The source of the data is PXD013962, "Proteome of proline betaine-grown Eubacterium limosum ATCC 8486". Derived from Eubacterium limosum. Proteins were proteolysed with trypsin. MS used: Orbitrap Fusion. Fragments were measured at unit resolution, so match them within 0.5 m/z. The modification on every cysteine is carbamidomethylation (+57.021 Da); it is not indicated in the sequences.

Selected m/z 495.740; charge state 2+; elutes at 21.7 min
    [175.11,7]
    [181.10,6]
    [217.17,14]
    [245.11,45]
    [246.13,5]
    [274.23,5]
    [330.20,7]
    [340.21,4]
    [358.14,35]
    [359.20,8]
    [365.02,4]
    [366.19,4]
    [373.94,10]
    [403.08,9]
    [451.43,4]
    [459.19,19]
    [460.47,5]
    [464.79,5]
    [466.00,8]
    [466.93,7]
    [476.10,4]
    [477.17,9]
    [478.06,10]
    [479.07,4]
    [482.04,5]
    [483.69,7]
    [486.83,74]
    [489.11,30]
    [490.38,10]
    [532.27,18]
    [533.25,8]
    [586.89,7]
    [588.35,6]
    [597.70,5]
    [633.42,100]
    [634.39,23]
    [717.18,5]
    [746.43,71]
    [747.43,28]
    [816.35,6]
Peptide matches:
1) DEITEEVR (prob. 99%)
Mods: none
Backbone bonds with an ion: 6 of 7
Neutral mass: 989.465 Da
Residues whose order the peaks leave open: D1-E2
Fragment ions:
    [175.11,7] [y1]
    [181.10,6] [?]
    [217.17,14] [a2]
    [245.11,45] [b2]
    [246.13,5] [?]
    [274.23,5] [y2]
    [330.20,7] [a3]
    [340.21,4] [b3-H2O]
    [358.14,35] [b3]
    [359.20,8] [b3 M+1]
    [365.02,4] [?]
    [366.19,4] [?]
    [373.94,10] [y6++]
    [403.08,9] [y3]
    [451.43,4] [?]
    [459.19,19] [b4]
    [460.47,5] [?]
    [464.79,5] [?]
    [466.00,8] [?]
    [466.93,7] [?]
    [476.10,4] [?]
    [477.17,9] [?]
    [478.06,10] [?]
    [479.07,4] [?]
    [482.04,5] [?]
    [483.69,7] [?]
    [486.83,74] [p-H2O++]
    [489.11,30] [?]
    [490.38,10] [?]
    [532.27,18] [y4]
    [533.25,8] [y4 M+1]
    [586.89,7] [?]
    [588.35,6] [b5]
    [597.70,5] [?]
    [633.42,100] [y5]
    [634.39,23] [y5 M+1]
    [717.18,5] [b6]
    [746.43,71] [y6]
    [747.43,28] [y6 M+1]
    [816.35,6] [b7]